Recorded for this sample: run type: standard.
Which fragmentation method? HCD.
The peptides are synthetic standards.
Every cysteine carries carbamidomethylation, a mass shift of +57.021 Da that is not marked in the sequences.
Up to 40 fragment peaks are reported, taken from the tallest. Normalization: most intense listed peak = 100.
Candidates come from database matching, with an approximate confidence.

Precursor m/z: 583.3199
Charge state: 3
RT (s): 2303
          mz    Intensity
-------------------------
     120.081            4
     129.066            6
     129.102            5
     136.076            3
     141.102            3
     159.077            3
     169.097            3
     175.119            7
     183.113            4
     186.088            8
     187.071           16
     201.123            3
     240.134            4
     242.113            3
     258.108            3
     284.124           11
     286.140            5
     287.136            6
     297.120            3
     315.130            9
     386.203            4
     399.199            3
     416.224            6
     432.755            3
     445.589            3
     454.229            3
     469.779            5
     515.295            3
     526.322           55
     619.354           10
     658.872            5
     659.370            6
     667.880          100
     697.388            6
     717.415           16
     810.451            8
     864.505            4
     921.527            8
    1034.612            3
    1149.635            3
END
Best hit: GAGEVPADLGPLRVPGSR
Assignment confidence: near certain, 99%
Also possible: none
Mods: none
Monoisotopic mass: 1746.9377 Da
Bond coverage: 10 of 17
Measured neutral mass: 1746.938 Da
Peak labels:
129.07: b2
141.10: int PA-CO
159.08: int GE-CO
169.10: int PA
175.12: y1
186.09: b3
187.07: int GE
242.11: int PGS
258.11: int AGE
284.12: int PAD
286.14: int GEV
287.14: a4
297.12: b4-H2O
315.13: b4
399.20: y4-NH3
416.22: y4
432.76: y8-NH3^2
454.23: int PADLG
469.78: y9^2
515.30: y5
526.32: y10^2
619.35: y12^2
658.87: y13-H2O^2
659.37: y13-NH3^2
667.88: y13^2
717.42: y14^2
810.45: y16^2
864.51: y8-NH3
921.53: y9-NH3
1034.61: y10-NH3
1149.64: y11-NH3